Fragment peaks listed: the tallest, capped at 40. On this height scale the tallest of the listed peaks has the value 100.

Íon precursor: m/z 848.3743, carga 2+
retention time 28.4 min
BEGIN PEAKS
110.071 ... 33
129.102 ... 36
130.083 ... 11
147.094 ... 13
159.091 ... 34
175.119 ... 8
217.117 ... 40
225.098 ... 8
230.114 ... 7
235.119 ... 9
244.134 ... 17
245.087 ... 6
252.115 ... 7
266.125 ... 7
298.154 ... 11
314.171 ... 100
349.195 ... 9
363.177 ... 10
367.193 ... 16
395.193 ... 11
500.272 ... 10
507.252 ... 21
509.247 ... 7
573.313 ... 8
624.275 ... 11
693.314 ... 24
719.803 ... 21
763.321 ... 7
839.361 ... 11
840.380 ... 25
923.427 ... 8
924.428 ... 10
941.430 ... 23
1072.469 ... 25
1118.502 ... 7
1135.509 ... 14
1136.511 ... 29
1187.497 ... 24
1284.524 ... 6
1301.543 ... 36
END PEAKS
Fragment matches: 175.119 y1, 507.252 y5, 693.314 y7, 840.380 y8, 941.430 y9, 1072.469 y10, 1187.497 y11, 1301.543 y12, 719.803 y13++, 763.321 y14++, 509.247 b5, 624.275 b6, 923.427 y9-H2O, 1284.524 y12-NH3, 839.361 precursor-H2O++, 225.098 SH internal, 110.071 immonium H
Top hit: LGSHNDMTFGEGTSSR
Reliability: 99%
PTMs: none
Chemical formula: C68H106N22O27S
Calculated monoisotopic mass: 1694.7318 Da
Error: +1.3 ppm
Intensity explained: 41%
Bond coverage: 10 of 15
From protein: Antigen 43 (flu, P39180)
Location: 924-939
Order not shown by the fragments: L1-G2, G10-E11, G12-S15

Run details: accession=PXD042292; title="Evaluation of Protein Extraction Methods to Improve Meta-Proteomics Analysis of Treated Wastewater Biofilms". The study compares protein extraction methods for metaproteomics of reclaimed water biofilms. Six methods (B-PER, RIPA, PreOmics, SDS, AllPrep, Urea) were tested on a mixed culture of four bacteria, and the best four were then applied to non-chlorinated and chlorinated treated wastewater effluent biofilms. Proteins were digested with trypsin. Instrument of acquisition: Q Exactive HF.